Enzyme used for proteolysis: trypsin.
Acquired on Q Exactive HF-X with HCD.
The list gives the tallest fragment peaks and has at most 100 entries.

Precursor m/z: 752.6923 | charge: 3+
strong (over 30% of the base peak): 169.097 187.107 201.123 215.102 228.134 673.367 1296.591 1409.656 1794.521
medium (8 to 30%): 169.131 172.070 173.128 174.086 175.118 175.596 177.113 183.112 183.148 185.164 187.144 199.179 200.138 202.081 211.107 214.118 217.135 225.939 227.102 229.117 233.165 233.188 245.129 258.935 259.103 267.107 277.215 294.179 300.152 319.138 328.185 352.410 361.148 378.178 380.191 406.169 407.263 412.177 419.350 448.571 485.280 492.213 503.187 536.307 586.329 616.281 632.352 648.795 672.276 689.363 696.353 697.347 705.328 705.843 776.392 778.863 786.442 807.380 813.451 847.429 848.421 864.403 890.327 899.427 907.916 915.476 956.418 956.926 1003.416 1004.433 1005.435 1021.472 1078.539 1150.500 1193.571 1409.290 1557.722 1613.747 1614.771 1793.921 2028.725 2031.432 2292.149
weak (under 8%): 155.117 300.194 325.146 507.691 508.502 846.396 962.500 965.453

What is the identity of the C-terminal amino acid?
Lysine, written K.

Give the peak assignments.
294.179 = y2 +FK | 407.263 = y3 +L | 536.307 = y4 +E | 673.367 = y5 +H | 786.442 = y6 +L | 915.476 = y7 +E | 1078.539 = y8 +Y | 1193.571 = y9 +D | 1296.591 = y10 +C | 648.795 = y10++ | 1409.656 = y11 +I | 705.328 = y11++ | 778.863 = y12++ +F | 1613.747 = y13 +G | 807.380 = y13++ | 864.403 = y14++ +N | 907.916 = y15++ +S | 1021.472 = y17++ +LN | 215.102 = b2 +VD | 328.185 = b3 +L | 899.427 = y15-NH3++ | 956.418 = y16-NH3++ | 187.107 = a2 | 300.194 = a3 | 259.103 = internal SNG | 319.138 = internal NGF | 380.191 = internal ELH | 406.169 = internal SNGF | 956.926 = y16-NH3++ isotope

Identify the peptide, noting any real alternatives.
VDLNSNGFICDYELHELFK
Confidence: very high

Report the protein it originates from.
Plastin-3 (PLS3, P13797), residues 24 to 42.

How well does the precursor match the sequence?
By calculation the m/z is 752.6929, which means an error of -0.8 ppm.

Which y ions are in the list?
y2, y3, y4, y5, y6, y7, y8, y9, y10, y11, y12, y13, y14, y15 and y17.

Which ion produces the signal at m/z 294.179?
m/z 294.179: y2, the last 2 residues (FK), charge 1+.